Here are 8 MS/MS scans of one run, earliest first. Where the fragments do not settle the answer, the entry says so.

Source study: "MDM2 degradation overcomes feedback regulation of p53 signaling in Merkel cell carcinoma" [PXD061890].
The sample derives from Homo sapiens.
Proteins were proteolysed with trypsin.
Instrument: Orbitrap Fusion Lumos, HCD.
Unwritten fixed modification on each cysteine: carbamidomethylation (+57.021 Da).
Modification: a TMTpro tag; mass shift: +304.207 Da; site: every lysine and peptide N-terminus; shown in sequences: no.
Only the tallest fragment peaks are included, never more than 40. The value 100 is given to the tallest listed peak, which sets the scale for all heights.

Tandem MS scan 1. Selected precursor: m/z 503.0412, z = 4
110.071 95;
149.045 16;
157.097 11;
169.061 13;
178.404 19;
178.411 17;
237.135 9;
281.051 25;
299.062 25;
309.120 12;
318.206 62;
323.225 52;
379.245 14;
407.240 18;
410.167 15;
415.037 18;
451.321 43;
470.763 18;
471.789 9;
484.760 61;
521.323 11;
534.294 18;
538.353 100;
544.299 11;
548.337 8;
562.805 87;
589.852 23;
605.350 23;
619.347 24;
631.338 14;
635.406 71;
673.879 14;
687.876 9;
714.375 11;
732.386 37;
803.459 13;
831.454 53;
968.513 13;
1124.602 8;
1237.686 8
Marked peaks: {"451.32": "y1 +K", "538.35": "y2 +S", "635.41": "y3 +P", "318.21": "y3 2+", "471.79": "y6 2+ +GIH", "521.32": "y7 2+ +V", "589.85": "y8 2+ +H", "631.34": "b4", "732.39": "b5 +T", "831.45": "b6 +V", "968.51": "b7 +H", "484.76": "b7 2+", "534.29": "b8 2+ +V", "1124.60": "b9 +G", "562.81": "b9 2+", "1237.69": "b10 +I", "619.35": "b10 2+", "687.88": "b11 2+ +H", "714.38": "b5-H2O", "803.46": "a6", "157.10": "VG internal", "237.14": "VH internal", "407.24": "HVGI internal", "110.07": "H immonium"}
Sequences that fit:
1. AN(-nh3)GTTVHVGIHPSK [favoured, 70%]
2. anything else [outside chance, 30%]
Measured neutral mass: 2008.136 Da

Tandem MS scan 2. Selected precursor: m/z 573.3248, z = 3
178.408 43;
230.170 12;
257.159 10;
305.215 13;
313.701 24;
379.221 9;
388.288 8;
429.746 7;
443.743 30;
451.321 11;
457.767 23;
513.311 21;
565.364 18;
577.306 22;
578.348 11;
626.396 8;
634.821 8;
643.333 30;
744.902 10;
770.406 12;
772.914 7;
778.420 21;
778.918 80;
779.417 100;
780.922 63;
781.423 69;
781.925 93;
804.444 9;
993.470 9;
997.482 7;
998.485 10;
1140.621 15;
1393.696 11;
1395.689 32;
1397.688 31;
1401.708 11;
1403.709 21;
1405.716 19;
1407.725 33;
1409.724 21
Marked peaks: {"451.32": "y1 +K", "565.36": "y2 +N", "457.77": "y5 2+ +IVD(na)", "1140.62": "y7 +PE", "578.35": "b3 +TAT", "804.44": "b5 +PE", "305.22": "whole tag"}
Sequences that fit:
1. TATPEIVDNK plus a sodium ion in place of a proton (+21.982 Da), site not determined [uncertain, 40%]
2. anything else [uncertain, 60%]
Measured neutral mass: 1716.953 Da

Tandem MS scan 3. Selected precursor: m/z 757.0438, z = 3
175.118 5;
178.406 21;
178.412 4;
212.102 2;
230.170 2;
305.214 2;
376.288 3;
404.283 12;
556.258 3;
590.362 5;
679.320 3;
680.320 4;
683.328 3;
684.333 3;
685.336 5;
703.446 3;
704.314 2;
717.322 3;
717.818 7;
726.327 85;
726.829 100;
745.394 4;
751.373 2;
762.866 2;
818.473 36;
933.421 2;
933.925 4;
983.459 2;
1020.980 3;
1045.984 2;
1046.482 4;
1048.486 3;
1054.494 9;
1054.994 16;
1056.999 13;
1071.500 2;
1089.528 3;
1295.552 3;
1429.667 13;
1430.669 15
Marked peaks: {"175.12": "y1 +R", "745.39": "y7", "1089.53": "y10 +TNE", "726.33": "y13 2+ +PNE(na)", "933.42": "y16 2+ +WLD", "404.28": "b1 +V", "590.36": "b2 +W", "703.45": "b3 +L", "818.47": "b4 +D", "717.32": "y13-H2O 2+", "717.82": "y13-NH3 2+", "376.29": "a1", "751.37": "p-NH3 3+", "212.10": "PN internal", "305.21": "whole tag", "726.83": "y13 2+ iso1", "933.93": "y16 2+ iso1"}
Sequences that fit:
1. VWLDPNETNEIANANSR with a sodium ion in place of a proton (+21.982 Da); the site is not settled [uncertain, 40%]
2. anything else [uncertain, 60%]
Measured neutral mass: 2268.110 Da

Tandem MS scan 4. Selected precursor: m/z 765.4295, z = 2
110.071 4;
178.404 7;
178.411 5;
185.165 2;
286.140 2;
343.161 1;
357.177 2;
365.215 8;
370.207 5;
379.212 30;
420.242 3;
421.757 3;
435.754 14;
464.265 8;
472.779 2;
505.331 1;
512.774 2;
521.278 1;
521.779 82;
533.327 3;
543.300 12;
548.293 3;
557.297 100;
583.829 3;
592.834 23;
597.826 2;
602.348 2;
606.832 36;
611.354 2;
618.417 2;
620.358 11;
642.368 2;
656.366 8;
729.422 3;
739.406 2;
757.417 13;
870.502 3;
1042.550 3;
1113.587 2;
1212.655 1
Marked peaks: {"420.24": "b1 +D", "533.33": "b2 +L", "620.36": "b3 +S", "757.42": "b4 +H", "870.50": "b5 +I", "464.27": "b6 2+ +G", "1042.55": "b7 +D", "521.78": "b7 2+", "1113.59": "b8 +A", "557.30": "b8 2+", "1212.66": "b9 +V", "606.83": "b9 2+", "656.37": "b10 2+ +V", "602.35": "b3-H2O", "739.41": "b4-H2O", "512.77": "b7-H2O 2+", "548.29": "b8-H2O 2+", "597.83": "b9-H2O 2+", "505.33": "a2", "729.42": "a4", "286.14": "IGD internal", "343.16": "GDAV internal", "357.18": "IGDA internal", "110.07": "H immonium"}
Sequences that fit:
1. DLSHIGDAVVIS [secure, 99%]
Mods: only the fixed ones | Bond coverage: 10 of 11 | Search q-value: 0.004 | Measured neutral mass: 1528.844 Da

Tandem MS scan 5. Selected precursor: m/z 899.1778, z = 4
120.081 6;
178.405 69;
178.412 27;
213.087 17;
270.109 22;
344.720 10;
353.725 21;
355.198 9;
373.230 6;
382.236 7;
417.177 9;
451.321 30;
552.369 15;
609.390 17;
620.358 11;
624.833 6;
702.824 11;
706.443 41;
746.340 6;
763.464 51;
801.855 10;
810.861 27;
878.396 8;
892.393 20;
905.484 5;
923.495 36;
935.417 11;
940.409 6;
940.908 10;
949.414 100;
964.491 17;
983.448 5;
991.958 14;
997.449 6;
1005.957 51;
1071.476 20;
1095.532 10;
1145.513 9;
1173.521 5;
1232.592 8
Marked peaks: {"451.32": "y1 +K", "552.37": "y2 +T", "609.39": "y3 +G", "706.44": "y4 +P", "353.73": "y4 2+", "763.46": "y5 +G", "382.24": "y5 2+", "923.50": "y6 +C", "624.83": "y9 2+ +PDI", "620.36": "b3 +SLD", "964.49": "b6 +QTD", "1095.53": "b7 +M", "1232.59": "b8 +H", "702.82": "b10 2+ +GD", "746.34": "b11 2+ +S", "810.86": "b12 2+ +E", "892.39": "b13 2+ +Y", "949.41": "b14 2+ +N", "1005.96": "b15 2+ +I", "1071.48": "b16 2+ +M", "1173.52": "b18 2+ +FG", "344.72": "y4-H2O 2+", "373.23": "y5-H2O 2+", "905.48": "y6-H2O", "801.86": "b12-H2O 2+", "940.41": "b14-H2O 2+", "940.91": "b14-NH3 2+", "997.45": "b15-NH3 2+", "213.09": "PD internal", "270.11": "GPD internal", "417.18": "FGPD internal", "120.08": "F immonium"}
Sequences that fit:
1. SLDQTDMHGDSEYNIMFGPDICGPGTK [secure, 99%]
Mods: only the fixed ones | Bond coverage: 18 of 26 | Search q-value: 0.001 | Measured neutral mass: 3592.682 Da

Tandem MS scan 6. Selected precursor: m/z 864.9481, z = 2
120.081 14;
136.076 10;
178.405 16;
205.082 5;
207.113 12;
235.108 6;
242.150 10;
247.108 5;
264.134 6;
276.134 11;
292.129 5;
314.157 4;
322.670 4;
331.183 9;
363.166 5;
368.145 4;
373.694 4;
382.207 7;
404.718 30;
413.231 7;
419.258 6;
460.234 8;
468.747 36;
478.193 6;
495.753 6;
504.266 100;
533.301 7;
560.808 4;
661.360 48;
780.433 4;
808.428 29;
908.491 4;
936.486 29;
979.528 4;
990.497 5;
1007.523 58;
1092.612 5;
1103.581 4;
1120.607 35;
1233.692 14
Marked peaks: {"205.08": "y2 +AD", "368.15": "y3 +Y", "419.26": "b1 +N", "533.30": "b2 +N", "661.36": "b3 +Q", "808.43": "b4 +F", "936.49": "b5 +Q", "1007.52": "b6 +A", "1120.61": "b7 +L", "1233.69": "b8 +L", "478.19": "y4-H2O", "990.50": "b6-NH3", "1103.58": "b7-NH3", "780.43": "a4", "908.49": "a5", "979.53": "a6", "1092.61": "a7", "207.11": "YA-CO internal", "235.11": "YA internal", "242.15": "LQ internal", "264.13": "QY-CO internal", "276.13": "QF internal", "292.13": "QY internal", "363.17": "QYA internal", "120.08": "F immonium", "136.08": "Y immonium"}
Sequences that fit:
1. NNQFQALLQYAD [secure, 99%]
Mods: only the fixed ones | Bond coverage: 10 of 11 | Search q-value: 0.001 | Measured neutral mass: 1727.882 Da

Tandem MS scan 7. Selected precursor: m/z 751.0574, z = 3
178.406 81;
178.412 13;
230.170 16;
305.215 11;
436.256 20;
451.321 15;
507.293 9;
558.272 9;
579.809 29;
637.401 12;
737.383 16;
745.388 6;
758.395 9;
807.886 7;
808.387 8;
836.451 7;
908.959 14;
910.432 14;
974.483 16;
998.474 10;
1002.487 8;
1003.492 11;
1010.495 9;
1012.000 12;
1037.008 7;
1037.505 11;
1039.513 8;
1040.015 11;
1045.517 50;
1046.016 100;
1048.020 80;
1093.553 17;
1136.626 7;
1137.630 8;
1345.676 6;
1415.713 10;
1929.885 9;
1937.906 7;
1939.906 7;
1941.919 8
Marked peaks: {"451.32": "y1 +K", "637.40": "y2 +W", "974.48": "y5 +GE(na)E", "579.81": "y7 2+ +AL", "1415.71": "y10 +AAD", "436.26": "b1 +M", "507.29": "b2 +A", "737.38": "b4 +TE", "836.45": "b5 +V", "1093.55": "b8 +AAD", "745.39": "p-NH3 3+", "305.22": "whole tag"}
Sequences that fit:
1. MATEVAADALGEEWK plus a sodium ion in place of a proton (+21.982 Da), site not determined [probable, 90%]
Measured neutral mass: 2250.150 Da

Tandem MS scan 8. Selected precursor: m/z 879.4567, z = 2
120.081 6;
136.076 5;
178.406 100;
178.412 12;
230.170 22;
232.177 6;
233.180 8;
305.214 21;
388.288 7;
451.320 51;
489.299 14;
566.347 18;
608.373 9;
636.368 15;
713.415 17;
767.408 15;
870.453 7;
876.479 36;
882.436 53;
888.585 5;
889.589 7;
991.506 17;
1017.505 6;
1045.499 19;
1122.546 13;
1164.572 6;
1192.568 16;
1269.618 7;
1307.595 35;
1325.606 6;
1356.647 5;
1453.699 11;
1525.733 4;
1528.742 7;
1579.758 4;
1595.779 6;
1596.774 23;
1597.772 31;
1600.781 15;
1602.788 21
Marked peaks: {"451.32": "y1 +K", "566.35": "y2 +D", "713.42": "y3 +F", "876.48": "y4 +Y", "991.51": "y5 +D", "1122.55": "y6 +M", "1269.62": "y7 +F", "1356.65": "y8 +S", "489.30": "b2 +PS", "636.37": "b3 +F", "767.41": "b4 +M", "882.44": "b5 +D", "1045.50": "b6 +Y", "1192.57": "b7 +F", "1307.60": "b8 +D", "608.37": "a3", "1017.51": "a6", "1164.57": "a7", "870.45": "p-H2O 2+", "120.08": "F immonium", "136.08": "Y immonium", "305.21": "whole tag"}
Sequences that fit:
1. PSFMDYFDK [secure, 99%]
Mods: only the fixed ones | Bond coverage: 8 of 8 | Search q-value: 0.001 | Measured neutral mass: 1756.899 Da